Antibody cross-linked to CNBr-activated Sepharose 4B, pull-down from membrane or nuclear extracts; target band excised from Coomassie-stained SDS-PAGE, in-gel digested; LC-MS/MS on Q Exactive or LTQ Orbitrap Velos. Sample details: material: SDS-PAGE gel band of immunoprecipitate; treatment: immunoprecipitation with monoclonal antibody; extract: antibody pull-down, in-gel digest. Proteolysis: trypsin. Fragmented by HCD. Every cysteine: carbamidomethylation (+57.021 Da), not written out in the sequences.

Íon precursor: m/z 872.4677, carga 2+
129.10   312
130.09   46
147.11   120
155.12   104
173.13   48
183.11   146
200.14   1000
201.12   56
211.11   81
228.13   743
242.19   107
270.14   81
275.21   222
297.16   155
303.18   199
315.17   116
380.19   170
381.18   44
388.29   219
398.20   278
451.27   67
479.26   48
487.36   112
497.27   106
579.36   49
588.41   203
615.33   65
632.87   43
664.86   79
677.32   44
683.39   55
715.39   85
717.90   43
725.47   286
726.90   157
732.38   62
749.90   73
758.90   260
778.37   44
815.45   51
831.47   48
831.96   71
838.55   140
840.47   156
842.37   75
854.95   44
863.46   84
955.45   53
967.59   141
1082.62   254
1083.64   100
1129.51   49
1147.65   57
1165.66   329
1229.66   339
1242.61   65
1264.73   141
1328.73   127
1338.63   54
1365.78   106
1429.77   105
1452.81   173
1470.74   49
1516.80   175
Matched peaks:
200.14  a2
228.13  b2
1229.66  y10
1165.66  y10-CH4SO
129.10  y1-H2O
725.47  y6
398.20  b4-H2O
758.90  y13++
1082.62  y9
275.21  y2
388.29  y3
588.41  y5
1516.80  y13
1452.81  y13-CH4SO
380.19  int. EIH
726.90  y13-CH4SO++
840.47  parent-CH4SO++
297.16  b3-H2O
183.11  int. LS-H2O
1264.73  y11-CH4SO
967.59  y8
838.55  y7
1328.73  y11
147.11  y1
315.17  b3
487.36  y4
242.19  int. LK
497.27  b5-H2O
1365.78  y12-CH4SO
1429.77  y12
715.39  y12++
863.46  parent-H2O++
211.11  b2-NH3
664.86  y11++
749.90  y13-H2O++
451.27  int. IHTV
615.33  y10++
201.12  int. LS
683.39  y12-CH4SO++
1338.63  b12-H2O
815.45  y14++
173.13  int. LS-CO
130.09  y1-NH3
632.87  y11-CH4SO++
Possible peptides:
* NLSTVM[+15.9949]DEIHTVLKK | 0.99
Modifications: oxidation on M6; Chemical formula: C75H130N20O25S; Mass error: -1.6 ppm; Cleavages seen: 14 of 14; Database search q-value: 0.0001; Organism: Homo sapiens; Neutral mass: 1742.921 Da